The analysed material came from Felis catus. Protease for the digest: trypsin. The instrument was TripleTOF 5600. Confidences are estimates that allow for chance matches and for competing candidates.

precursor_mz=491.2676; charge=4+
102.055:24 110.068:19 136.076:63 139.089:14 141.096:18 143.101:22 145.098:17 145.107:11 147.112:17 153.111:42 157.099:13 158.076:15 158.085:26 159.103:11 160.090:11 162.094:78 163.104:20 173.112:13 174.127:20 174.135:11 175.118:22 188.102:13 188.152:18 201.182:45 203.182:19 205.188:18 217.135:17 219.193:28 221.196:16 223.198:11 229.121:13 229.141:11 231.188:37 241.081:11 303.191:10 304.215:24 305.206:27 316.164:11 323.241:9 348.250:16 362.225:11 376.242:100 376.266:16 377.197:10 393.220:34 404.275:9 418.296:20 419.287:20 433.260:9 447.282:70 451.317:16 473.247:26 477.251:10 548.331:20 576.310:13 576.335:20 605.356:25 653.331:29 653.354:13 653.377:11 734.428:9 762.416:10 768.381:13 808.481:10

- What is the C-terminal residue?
  R, arginine.

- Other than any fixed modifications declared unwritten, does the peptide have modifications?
  Yes. Modification(s): an iTRAQ 8-plex tag on the N-terminus and an iTRAQ 8-plex tag on K6.

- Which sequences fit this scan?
  (itraq8)-AAEEGK(itraq8)DYPFAR
Probability correct: 99%

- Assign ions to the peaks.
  {"102.055": "imm E", "136.076": "imm Y", "175.118": "y1", "316.164": "int. PFA", "348.250": "a1", "376.242": "b1", "393.220": "y3", "419.287": "a2", "447.282": "b2", "473.247": "y4-NH3", "548.331": "a3", "576.335": "b3", "653.331": "y5", "768.381": "y6"}

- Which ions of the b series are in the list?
  b1, b2 and b3.

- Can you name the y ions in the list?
  y1, y3, y5 and y6.

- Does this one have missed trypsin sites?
  Yes, 1; the enzyme did not cut after K6.